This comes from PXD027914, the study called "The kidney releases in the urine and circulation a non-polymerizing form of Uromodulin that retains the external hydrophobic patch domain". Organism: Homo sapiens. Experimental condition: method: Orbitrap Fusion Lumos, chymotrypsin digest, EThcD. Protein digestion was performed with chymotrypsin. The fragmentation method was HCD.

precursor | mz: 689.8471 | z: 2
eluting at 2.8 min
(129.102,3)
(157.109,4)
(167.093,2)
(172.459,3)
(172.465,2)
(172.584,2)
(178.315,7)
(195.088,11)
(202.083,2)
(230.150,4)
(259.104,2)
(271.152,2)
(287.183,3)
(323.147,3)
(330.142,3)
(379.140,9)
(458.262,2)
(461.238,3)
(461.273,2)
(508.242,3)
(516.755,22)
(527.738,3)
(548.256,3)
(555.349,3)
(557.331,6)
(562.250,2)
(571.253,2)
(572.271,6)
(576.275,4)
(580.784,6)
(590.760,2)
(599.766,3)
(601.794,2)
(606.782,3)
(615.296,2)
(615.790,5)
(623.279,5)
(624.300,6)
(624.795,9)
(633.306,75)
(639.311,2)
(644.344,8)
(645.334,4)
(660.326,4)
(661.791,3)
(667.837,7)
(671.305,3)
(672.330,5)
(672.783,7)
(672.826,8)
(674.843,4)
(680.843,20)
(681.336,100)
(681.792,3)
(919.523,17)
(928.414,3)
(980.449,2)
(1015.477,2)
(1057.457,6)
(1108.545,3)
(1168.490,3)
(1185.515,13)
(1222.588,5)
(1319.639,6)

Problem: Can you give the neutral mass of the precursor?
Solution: The neutral mass is 1377.680 Da, from (m/z − 1.00728) × 2.

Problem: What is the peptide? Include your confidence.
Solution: RNKRTC(cam)SEQSL (confidence 0.99)

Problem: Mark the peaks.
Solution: {"b2": 271.152, "b8-NH3^2+": 508.242, "b8^2+": 516.755, "b4": 555.349, "b9-NH3^2+": 572.271, "b9^2+": 580.784, "b10-H2O^2+": 615.296, "b10-NH3^2+": 615.790, "b10^2+": 624.300, "precursor-H2O^2+": 680.843, "precursor-NH3^2+": 681.336, "y8": 980.449, "b8-NH3": 1015.477, "y9": 1108.545, "y10": 1222.588}

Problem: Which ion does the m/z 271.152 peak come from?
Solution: The signal at m/z 271.152 is annotated b2: the first 2 residues (RN), charge 1+.

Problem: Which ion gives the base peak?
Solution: For m/z 681.336, the assignment is precursor-NH3^2+: the whole peptide after loss of ammonia.

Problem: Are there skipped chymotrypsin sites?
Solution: None.

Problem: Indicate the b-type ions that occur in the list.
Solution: b2, b4, b8, b9 and b10.